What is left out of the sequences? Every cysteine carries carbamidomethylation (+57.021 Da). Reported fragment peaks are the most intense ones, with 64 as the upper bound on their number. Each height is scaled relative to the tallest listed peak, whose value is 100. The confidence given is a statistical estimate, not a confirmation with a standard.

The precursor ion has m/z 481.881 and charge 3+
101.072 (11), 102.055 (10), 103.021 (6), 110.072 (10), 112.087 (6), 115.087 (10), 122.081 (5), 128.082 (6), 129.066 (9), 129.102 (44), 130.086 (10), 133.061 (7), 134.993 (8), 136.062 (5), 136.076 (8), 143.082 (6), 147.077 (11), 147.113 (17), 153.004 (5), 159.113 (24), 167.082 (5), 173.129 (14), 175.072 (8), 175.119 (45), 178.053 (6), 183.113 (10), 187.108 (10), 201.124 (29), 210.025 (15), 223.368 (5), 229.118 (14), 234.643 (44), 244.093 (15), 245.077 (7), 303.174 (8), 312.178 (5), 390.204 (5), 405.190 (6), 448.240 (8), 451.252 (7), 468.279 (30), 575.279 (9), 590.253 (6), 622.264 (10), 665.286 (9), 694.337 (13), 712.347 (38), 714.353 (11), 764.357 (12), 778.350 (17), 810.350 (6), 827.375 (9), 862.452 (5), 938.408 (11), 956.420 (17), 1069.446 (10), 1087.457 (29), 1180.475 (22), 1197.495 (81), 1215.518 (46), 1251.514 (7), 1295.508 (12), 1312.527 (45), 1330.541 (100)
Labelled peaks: 101.072 is immonium Q; 102.055 is immonium E; 110.072 is immonium H; 112.087 is immonium R-NH3; 175.119 is y1; 201.124 is a2; 229.118 is b2; 234.643 is y3++; 244.093 is int(DQ); 245.077 is int(ED); 405.190 is y6-H2O++; 451.252 is y3-NH3; 468.279 is y3; 694.337 is y5-H2O; 712.347 is y5; 810.350 is y6-NH3; 827.375 is y6; 938.408 is y7-H2O; 956.420 is y7; 1069.446 is y8-H2O; 1087.457 is y8; 1215.518 is y9; 1251.514 is b10-H2O; 1312.527 is y10-H2O; 1330.541 is y10
Candidate: IDQMEDEDHRR - high
Mods: none
Backbone bonds with an ion: 8 of 10
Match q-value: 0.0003
From protein: Nucleoside transporter FUN26 (FUN26, P31381)
Residues: 304-314
Protein's organism: Saccharomyces cerevisiae
Observed mass: 1442.621 Da
Stretches of unproven order: E7-D8, H9-R10

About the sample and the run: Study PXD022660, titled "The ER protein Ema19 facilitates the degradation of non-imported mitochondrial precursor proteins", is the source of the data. Species in the dataset: Chlamydomonas reinhardtii and Saccharomyces cerevisiae. The sample: material: cell lysate; medium: full medium with 2% glucose; extract: GFP-Trap co-immunoprecipitation, on-bead tryptic digest. Protein digestion was performed with trypsin. Instrument = Q Exactive HF. The software merged each recognised isotope cluster into one peak at charge 1.